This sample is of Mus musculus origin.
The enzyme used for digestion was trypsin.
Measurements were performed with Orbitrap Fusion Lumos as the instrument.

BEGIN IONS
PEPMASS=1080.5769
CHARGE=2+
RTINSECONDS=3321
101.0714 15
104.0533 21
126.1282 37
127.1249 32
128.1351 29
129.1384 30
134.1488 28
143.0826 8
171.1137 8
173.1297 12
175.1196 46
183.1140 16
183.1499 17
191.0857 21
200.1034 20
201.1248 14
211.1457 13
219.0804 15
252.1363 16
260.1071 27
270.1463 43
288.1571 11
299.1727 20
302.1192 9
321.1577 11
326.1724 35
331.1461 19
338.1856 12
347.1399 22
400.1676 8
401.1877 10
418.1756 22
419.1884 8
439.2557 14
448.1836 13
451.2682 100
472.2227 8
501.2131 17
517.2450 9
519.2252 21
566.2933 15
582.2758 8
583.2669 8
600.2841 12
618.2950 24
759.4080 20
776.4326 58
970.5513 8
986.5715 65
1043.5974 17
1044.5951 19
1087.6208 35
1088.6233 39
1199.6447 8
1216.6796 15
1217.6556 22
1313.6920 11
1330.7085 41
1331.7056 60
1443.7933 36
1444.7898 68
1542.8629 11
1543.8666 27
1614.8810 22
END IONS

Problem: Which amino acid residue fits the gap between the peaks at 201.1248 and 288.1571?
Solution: The match is serine (S): gap 87.0323, residue mass 87.0320.

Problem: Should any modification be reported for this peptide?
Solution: Nope.

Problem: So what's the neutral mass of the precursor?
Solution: With 1.00728 as the proton mass, (m/z − 1.00728) × 2 = 2159.139 Da.

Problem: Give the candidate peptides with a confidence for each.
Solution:
* VTSMQAVINETPLPIDLYR, secure, 99%

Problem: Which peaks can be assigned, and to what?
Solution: 101.0714 (immonium Q), 104.0533 (immonium M), 171.1137 (int AV), 173.1297 (a2), 175.1196 (y1), 183.1140 (b2-H2O), 183.1499 (int PL-CO), 191.0857 (int SM-CO), 200.1034 (int QA), 201.1248 (b2), 211.1457 (int PL), 219.0804 (int SM), 260.1071 (int MQ), 270.1463 (b3-H2O), 288.1571 (b3), 299.1727 (int QAV), 321.1577 (y2-NH3), 326.1724 (int PID), 331.1461 (int MQA), 338.1856 (y2), 347.1399 (int SMQ), 401.1877 (b4-H2O), 418.1756 (int SMQA), 439.2557 (int LPID), 451.2682 (y3), 566.2933 (y4), 600.2841 (b6-H2O), 618.2950 (b6), 759.4080 (y6-NH3), 776.4326 (y6), 986.5715 (y8), 1087.6208 (y9), 1088.6233 (y9 13C), 1199.6447 (y10-NH3), 1313.6920 (y11-NH3), 1330.7085 (y11), 1331.7056 (y11 13C), 1443.7933 (y12), 1542.8629 (y13)

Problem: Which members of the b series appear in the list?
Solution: b2, b3 and b6.

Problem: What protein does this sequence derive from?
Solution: Teneurin-1 (Tenm1, Q9WTS4), residues 2054 to 2072 (not unique: other genes encoding it, 1).

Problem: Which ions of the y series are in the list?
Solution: y1, y2, y3, y4, y6, y8, y9, y11, y12 and y13.

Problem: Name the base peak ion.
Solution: Ion: y3. m/z: 451.2682. Corresponds to the last 3 residues (LYR), charge 1+.